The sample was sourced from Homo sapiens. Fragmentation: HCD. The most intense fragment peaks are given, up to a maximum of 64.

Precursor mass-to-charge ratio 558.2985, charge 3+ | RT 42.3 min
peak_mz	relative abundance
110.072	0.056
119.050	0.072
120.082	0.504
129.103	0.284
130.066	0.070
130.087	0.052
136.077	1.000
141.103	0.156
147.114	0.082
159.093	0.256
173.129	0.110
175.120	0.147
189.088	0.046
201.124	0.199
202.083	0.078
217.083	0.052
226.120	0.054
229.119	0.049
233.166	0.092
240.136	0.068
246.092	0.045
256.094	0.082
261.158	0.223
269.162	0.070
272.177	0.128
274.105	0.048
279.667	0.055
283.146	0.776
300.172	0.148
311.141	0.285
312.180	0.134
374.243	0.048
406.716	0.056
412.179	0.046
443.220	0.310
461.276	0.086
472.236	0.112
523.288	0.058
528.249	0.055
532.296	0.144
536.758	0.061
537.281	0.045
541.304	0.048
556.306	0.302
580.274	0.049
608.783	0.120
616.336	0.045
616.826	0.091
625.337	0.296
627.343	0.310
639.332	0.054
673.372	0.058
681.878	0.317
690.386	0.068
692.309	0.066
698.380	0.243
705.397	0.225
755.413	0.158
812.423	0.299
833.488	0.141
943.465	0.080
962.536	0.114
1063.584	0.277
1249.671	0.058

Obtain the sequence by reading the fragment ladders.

The precursor has m/z 558.2985 and charge 3+, which gives a neutral mass of 1671.874 Da.

Reading the y ions from the C-terminus, with water plus a proton (19.018) as the start:
y1 147.114: +128.096 = K
y2 261.158: +114.044 = N
y3 374.243: +113.085 = L/I
y4 461.276: +87.033 = S
y6 705.397: +244.121 = a gap that may be F + P, or L/I + M (this step gives no order)
y7 833.488: +128.091 = K
y8 962.536: +129.048 = E
y9 1063.584: +101.048 = T
y10 1249.671: +186.087 = W
From the final y ion to the full peptide (MH+): 423.21 = an open gap

Partial sequence: [423.21]WTEK[244.121]SLNK. I and L are not distinguished.

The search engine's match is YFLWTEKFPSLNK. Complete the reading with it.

- YFL: calculated 423.216, observed 423.21
- FP: calculated 244.121, observed 244.121
Calculated mass 1671.866 Da; observed 1671.874 Da.

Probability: 0.99
Interpreted peaks: y1 = 147.114, y2 = 261.158, y3 = 374.243, y4 = 461.276, y5^2 = 279.667, y6 = 705.397, y7 = 833.488, y8 = 962.536, y9 = 1063.584, y9^2 = 532.296, y10 = 1249.671, y10^2 = 625.337, y11^2 = 681.878, y12^2 = 755.413, b2 = 311.141, y1-H2O = 129.103, y1-NH3 = 130.087, y5-NH3 = 541.304, y9-H2O^2 = 523.288, y10-H2O^2 = 616.336, y10-NH3^2 = 616.826, a2 = 283.146, SL-CO internal = 173.129, SL internal = 201.124, LW-CO internal = 272.177, LW internal = 300.172, imm F = 120.082, imm Y = 136.077, imm W = 159.093